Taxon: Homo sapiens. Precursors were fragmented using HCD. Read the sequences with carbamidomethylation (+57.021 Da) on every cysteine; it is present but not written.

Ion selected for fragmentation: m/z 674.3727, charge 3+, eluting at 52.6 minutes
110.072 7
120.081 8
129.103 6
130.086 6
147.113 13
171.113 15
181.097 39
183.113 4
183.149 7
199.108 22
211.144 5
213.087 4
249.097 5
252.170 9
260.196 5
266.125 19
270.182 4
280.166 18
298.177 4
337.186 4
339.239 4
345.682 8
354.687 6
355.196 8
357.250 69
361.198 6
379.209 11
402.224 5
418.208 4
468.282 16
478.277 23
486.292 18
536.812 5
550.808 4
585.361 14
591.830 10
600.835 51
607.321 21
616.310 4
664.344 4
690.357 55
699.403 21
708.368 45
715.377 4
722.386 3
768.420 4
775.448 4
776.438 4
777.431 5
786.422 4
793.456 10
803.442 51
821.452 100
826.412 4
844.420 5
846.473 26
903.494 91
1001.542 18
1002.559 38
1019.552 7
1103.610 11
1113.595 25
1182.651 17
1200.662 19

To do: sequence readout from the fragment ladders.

Neutral precursor mass: 2020.096 Da, from m/z 674.3727 at charge 3+.

y series, C-terminal end first, starting from the mass of water plus a proton (19.018):
y1 147.113: +128.095 = K
y2 260.196: +113.083 = L/I
y3 357.250: +97.054 = P
y4 486.292: +129.042 = E
y5 585.361: +99.069 = V
y6 699.403: +114.042 = N
y7 846.473: +147.070 = F
y8 903.494: +57.021 = G
y9 1002.559: +99.065 = V
y10 1103.610: +101.051 = T
y11 1200.662: +97.052 = P
Last y ion to MH+: 820.44 = an open gap

b ladder, read from the N-terminal end, beginning with a proton (1.007):
b2 266.125: +265.118 = possibly H + Q (order not shown)
b3 379.209: +113.084 = L/I
b4 478.277: +99.068 = V
b5 607.321: +129.044 = E
b6 708.368: +101.047 = T
b7 821.452: +113.084 = L/I
b9 1019.552: +198.100 = possibly P + T (order not shown)

These steps get as far as {265.118}LVETLPTVGFNVEPLK, leaving the gaps open. Any L could be I.

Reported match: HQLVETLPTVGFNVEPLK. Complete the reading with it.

265.118 = HQ (calculated 265.117)
Whole peptide: calculated 2020.099 Da, measured 2020.096.

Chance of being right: 0.99
Assignments:
821.452	b7
903.494	y8
357.250	y3
690.357	b6-H2O
600.835	y11++
803.442	b7-H2O
708.368	b6
181.097	int(PT-H2O)
1002.559	y9
846.473	y7
478.277	b4
199.108	int(PT)
699.403	y6
607.321	b5
266.125	b2
1200.662	y11
1001.542	b9-H2O
486.292	y4
280.166	int(PTV-H2O)
1182.651	y11-H2O
468.282	y4-H2O
171.113	int(PT-CO)
585.361	y5
147.113	y1
1103.610	y10
379.209	b3
793.456	a7
591.830	y11-H2O++
345.682	b6-H2O++
120.081	imm F
355.196	int(PTVG)
110.072	imm H
183.149	int(LP-CO)
1019.552	b9
361.198	b3-H2O
130.086	y1-NH3
129.103	y1-H2O
354.687	b6++
249.097	b2-NH3
260.196	y2
402.224	b7-H2O++
211.144	int(LP)
298.177	int(PTV)
418.208	int(VGFN)
550.808	b10-H2O++
339.239	y3-H2O
768.420	b14++
616.310	int(PTVGFN)